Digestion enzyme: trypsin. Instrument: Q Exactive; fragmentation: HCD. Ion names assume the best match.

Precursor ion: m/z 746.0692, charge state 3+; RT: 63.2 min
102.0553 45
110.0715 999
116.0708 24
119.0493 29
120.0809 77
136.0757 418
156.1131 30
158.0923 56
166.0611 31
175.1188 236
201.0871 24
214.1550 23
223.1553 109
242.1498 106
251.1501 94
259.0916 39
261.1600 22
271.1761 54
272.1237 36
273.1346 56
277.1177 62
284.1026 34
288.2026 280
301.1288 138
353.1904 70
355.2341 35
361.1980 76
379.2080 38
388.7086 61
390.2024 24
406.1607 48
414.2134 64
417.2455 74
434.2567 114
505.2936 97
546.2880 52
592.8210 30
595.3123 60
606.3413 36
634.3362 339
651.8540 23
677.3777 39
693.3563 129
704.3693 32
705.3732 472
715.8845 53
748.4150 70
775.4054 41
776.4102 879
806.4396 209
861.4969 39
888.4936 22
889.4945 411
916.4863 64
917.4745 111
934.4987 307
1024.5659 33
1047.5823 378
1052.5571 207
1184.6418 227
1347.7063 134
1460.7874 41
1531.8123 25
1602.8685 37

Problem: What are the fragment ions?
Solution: 175.12 y1 +R | 288.20 y2 +L | 417.25 y3 +E | 546.29 y4 +E | 693.36 y5 +F | 806.44 y6 +L | 934.50 y7 +Q | 1047.58 y8 +L | 1184.64 y9 +H | 592.82 y9^2 | 1347.71 y10 +Y | 1460.79 y11 +I | 1531.81 y12 +A | 1602.87 y13 +A | 434.26 b1 +[+304.2071]-E | 505.29 b2 +A | 634.34 b3 +E | 705.37 b4 +A | 776.41 b5 +A | 889.49 b6 +I | 1052.56 b7 +Y | 595.31 b8^2 +H | 651.85 b9^2 +L | 715.88 b10^2 +Q | 158.09 y1-NH3 | 271.18 y2-NH3 | 916.49 y7-H2O | 917.47 y7-NH3 | 606.34 a3 | 677.38 a4 | 748.42 a5 | 861.50 a6 | 1024.57 a7 | 201.09 internal AE | 214.16 internal LQ-CO | 223.16 internal HL-CO | 242.15 internal LQ | 251.15 internal HL | 259.09 internal EE | 261.16 internal LF | 272.12 internal AEA | 273.13 internal YH-CO | 277.12 internal FE | 301.13 internal YH | 355.23 internal LQL | 379.21 internal HLQ | 390.20 internal LFE | 406.16 internal FEE | 414.21 internal IYH | 102.06 Imm-E | 110.07 Imm-H | 120.08 Imm-F | 136.08 Imm-Y

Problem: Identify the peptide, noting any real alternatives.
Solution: [+304.2071]-EAEAAIYHLQLFEELR (confident)

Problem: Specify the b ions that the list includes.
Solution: b1, b2, b3, b4, b5, b6, b7, b8, b9 and b10.

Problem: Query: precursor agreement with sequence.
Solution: Expected m/z 746.0693; deviation -0.1 ppm.